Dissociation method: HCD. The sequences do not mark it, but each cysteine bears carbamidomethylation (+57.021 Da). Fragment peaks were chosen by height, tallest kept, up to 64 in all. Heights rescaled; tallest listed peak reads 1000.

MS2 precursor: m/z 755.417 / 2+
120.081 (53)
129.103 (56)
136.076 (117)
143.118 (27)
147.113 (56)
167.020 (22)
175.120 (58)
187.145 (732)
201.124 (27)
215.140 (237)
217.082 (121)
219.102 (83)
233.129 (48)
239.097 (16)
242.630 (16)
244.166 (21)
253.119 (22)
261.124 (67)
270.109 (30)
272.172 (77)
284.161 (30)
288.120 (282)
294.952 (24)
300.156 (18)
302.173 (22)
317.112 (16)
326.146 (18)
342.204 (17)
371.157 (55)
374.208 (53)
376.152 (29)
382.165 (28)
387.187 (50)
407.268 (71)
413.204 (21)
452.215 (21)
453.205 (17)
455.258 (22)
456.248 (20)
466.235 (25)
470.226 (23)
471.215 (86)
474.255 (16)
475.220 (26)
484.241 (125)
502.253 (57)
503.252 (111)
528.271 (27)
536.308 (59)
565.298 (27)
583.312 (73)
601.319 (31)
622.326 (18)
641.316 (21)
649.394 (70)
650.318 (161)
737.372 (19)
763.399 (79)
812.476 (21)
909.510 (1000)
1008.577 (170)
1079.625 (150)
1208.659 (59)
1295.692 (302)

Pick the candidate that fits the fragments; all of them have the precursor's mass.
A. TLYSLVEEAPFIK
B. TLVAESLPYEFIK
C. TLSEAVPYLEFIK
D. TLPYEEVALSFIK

Option C.

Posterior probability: 99%
Assigned peaks: 147.113 y1 | 407.268 y3 | 536.308 y4 | 649.394 y5 | 909.510 y7 | 455.258 y7^2+ | 1008.577 y8 | 1079.625 y9 | 1208.659 y10 | 1295.692 y11 | 215.140 b2 | 302.173 b3 | 502.253 b5 | 601.319 b6 | 129.103 y1-H2O | 284.161 b3-H2O | 413.204 b4-H2O | 484.241 b5-H2O | 583.312 b6-H2O | 187.145 a2 | 474.255 a5 | 201.124 internal LS | 217.082 internal SE | 233.129 internal PY-CO | 261.124 internal PY | 270.109 internal SEA-H2O | 288.120 internal SEA | 300.156 internal EAV | 374.208 internal PYL | 387.187 internal SEAV | 503.252 internal PYLE | 650.318 internal PYLEF | 763.399 internal PYLEFI | 120.081 immonium F | 136.076 immonium Y